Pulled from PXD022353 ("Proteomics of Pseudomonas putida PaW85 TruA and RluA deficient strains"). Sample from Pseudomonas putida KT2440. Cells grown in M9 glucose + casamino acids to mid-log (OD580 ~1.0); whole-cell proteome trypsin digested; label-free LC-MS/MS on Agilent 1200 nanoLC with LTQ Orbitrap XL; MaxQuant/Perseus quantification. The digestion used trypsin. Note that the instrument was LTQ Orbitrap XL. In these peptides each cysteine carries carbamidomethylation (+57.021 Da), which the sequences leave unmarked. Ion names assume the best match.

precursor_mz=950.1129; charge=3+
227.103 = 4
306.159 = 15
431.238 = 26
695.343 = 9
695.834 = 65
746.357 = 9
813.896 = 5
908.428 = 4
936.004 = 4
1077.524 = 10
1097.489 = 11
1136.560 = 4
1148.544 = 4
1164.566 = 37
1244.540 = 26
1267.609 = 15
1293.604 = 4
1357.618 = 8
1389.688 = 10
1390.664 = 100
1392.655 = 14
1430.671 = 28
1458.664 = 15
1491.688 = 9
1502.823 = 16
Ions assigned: 431.238 [y3 +HFK], 1077.524 [y9], 1164.566 [y10 +S], 1293.604 [y11 +Q[Deamidated]], 1390.664 [y12 +P], 695.834 [y12^2+], 1491.688 [y13 +T], 746.357 [y13^2+], 1244.540 [b10], 1357.618 [b11 +I], 1458.664 [b12 +T], 306.159 [a2], 1430.671 [a12], 227.103 [int. PQ[Deamidated]]
Proposed peptide: WFNDEKGYGFITPQ[Deamidated]SGDDLFVHFK
Match confidence: very likely, 90%
Modifications: deamidation on Q14 | Chemical formula: C135H182N30O39 | Mass error: -0.4 ppm | Intensity explained: 79% | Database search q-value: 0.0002 | Taxon: Pseudomonas putida | Precursor neutral mass: 2847.317 Da